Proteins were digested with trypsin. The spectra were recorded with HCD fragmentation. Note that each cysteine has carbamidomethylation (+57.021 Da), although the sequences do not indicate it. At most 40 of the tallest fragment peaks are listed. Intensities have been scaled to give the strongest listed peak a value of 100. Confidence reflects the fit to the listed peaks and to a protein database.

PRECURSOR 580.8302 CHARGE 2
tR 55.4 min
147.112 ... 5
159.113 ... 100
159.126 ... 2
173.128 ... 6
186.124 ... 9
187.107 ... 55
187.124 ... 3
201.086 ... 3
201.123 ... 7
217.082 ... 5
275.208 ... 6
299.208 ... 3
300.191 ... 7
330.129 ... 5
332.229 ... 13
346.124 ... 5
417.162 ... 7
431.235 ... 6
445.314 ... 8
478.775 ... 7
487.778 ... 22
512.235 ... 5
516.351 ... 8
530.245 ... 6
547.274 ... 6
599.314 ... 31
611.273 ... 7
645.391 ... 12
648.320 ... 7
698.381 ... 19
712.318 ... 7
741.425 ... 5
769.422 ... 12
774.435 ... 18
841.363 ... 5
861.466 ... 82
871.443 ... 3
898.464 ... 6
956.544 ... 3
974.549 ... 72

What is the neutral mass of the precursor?
1159.646 Da. Working: subtract the proton mass 1.00728 from the m/z, then multiply by 2.

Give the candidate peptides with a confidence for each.
SVLSEEALGKK
Chance of being right: 99%

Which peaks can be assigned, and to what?
147.112 [y1], 159.113 [a2], 173.128 [int LS-CO], 186.124 [int GK], 187.107 [b2], 201.086 [int EA], 201.123 [int LS], 217.082 [int SE], 275.208 [y2], 299.208 [int LGK], 300.191 [b3], 330.129 [int EEA], 332.229 [y3], 346.124 [int SEE], 417.162 [int SEEA], 431.235 [y8++], 445.314 [y4], 478.775 [y9-H2O++], 487.778 [y9++], 516.351 [y5], 645.391 [y6], 774.435 [y7], 861.466 [y8], 956.544 [y9-H2O], 974.549 [y9]
Further peaks fit a co-eluting peptide: IRDVDVAEETSEM(ox)TK, charge 3, m/z 580.28; its peaks: 599.314 [b5], 611.273 [y5], 698.381 [b6], 712.318 [y6], 769.422 [b7], 841.363 [y7], 898.464 [b8]